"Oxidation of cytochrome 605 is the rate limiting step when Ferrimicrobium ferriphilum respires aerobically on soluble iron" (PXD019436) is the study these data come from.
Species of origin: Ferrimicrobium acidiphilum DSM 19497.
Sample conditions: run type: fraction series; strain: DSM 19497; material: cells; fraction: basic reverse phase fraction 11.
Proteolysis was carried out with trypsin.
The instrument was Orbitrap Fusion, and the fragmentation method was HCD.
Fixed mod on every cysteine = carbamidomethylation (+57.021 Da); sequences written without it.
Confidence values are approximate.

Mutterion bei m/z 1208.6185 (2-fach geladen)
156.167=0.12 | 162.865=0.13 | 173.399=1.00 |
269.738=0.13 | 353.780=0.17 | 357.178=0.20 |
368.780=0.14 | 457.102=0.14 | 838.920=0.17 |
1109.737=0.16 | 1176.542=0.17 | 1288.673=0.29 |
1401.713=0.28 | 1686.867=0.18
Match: LDQILM[Oxidation]GDLLEISDALIQDER, 60%
Neutral mass: 2415.222 Da
Fragment assignments: y12 at 1401.713 | y15 at 1686.867 | b3 at 357.178